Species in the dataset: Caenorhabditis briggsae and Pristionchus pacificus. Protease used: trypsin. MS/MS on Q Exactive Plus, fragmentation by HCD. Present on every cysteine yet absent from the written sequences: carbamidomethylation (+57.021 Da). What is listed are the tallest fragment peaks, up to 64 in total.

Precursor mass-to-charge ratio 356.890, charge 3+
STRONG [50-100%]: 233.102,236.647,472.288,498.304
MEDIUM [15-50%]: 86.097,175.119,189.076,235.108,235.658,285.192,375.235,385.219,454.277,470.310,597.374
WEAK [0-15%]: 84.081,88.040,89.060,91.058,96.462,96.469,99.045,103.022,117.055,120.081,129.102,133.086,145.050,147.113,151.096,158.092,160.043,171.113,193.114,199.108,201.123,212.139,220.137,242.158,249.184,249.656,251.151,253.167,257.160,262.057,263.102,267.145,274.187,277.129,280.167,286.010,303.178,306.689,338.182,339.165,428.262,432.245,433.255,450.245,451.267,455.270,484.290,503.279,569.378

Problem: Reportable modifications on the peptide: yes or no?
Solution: No reportable modification.

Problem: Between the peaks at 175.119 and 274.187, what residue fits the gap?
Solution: The distance between the peaks is 99.068, which fits the residue mass of valine (V), 99.068.

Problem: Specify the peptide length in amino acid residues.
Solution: It has 9 residues.

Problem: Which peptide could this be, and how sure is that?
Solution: LRDIVPTVR
P(correct): 99%

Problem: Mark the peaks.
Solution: 86.10 = immonium L/I, 88.04 = immonium D, 158.09 = y1-NH3, 171.11 = PT-CO internal, 175.12 = y1, 193.11 = b3++, 199.11 = PT internal, 201.12 = TV internal, 236.65 = y4++, 249.66 = b4++, 253.17 = b2-NH3, 257.16 = y2-NH3, 274.19 = y2, 375.24 = y3, 385.22 = b3, 454.28 = y4-H2O, 470.31 = a4, 472.29 = y4, 484.29 = RDIV internal, 498.30 = b4, 569.38 = a5, 597.37 = b5

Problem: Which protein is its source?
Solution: 2-hydroxyacyl-CoA lyase 2 (WBGene00100945, A0A2A6C450, Pristionchus pacificus), residues 185 to 193.

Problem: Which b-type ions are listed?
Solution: b3, b4 and b5.

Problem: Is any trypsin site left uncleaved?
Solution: 1 missed: after R2.

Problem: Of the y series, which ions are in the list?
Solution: y1, y2, y3 and y4.